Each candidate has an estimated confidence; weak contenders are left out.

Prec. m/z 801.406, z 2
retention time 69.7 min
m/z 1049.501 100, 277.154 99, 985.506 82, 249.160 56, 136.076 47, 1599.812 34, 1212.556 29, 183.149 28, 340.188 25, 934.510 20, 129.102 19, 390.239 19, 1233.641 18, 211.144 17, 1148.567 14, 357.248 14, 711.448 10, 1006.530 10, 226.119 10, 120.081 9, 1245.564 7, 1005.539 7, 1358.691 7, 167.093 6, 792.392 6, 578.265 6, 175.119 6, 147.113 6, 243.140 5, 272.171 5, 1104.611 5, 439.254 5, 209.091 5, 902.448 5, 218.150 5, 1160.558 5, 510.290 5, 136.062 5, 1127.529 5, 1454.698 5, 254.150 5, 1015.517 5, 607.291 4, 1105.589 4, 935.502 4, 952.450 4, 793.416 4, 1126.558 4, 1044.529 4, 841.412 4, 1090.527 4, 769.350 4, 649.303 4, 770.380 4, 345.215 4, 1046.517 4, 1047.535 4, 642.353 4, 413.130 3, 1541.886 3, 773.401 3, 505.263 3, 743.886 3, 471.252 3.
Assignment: LYIYPYM[+15.9949]QELPR
Match confidence: very strong
Modifications: oxidation on M7
Explained intensity: 63%
Backbone bonds with an ion: 7 of 11
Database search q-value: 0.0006
From protein: Dynein, axonemal, heavy chain 3, isoform D (Dnah3, Q9VZ77)
Species: Drosophila melanogaster
Precursor neutral mass: 1600.797 Da
Matched peaks:
y8: 1049.501
b2: 277.154
y8-CH4SO: 985.506
a2: 249.160
immonium Y: 136.076
y9: 1212.556
LP-CO internal: 183.149
ELP internal: 340.188
b3: 390.239
LP internal: 211.144
y9-CH4SO: 1148.567
precursor-H2O++: 792.392
y1: 175.119
y2: 272.171
y7: 952.450
y5: 642.353

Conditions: Species of origin: Drosophila melanogaster. Experimental condition: strain: w1118; material: sperm from seminal vesicles; time: 7 days old; medium: cornmeal medium. Protein digestion was performed with trypsin. Instrument for these spectra: Q Exactive.